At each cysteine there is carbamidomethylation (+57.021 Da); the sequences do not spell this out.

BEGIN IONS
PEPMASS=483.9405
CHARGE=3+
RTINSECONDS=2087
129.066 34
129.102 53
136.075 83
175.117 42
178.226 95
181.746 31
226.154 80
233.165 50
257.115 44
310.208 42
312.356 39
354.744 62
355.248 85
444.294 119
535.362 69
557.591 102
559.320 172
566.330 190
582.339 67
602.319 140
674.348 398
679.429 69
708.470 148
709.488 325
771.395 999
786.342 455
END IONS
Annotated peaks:
175.117  y1
226.154  PK internal
444.294  y4
535.362  PKPVL internal
559.320  y5
566.330  b6
674.348  y6
771.395  y7
Top candidate: GSPKPVLPDDGVLR
ID confidence: 90%
PTMs: none
Molecular formula: C64H108N18O20
Share of listed intensity explained: 52%
Backbone bonds with an ion: 6 of 13
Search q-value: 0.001
Precursor neutral mass: 1448.800 Da

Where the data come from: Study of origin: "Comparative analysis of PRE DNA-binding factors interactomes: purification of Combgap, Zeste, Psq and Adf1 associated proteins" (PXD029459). Sampled organism(s): Drosophila melanogaster. Peptides were generated by digestion with trypsin. The data come from Orbitrap Fusion Lumos.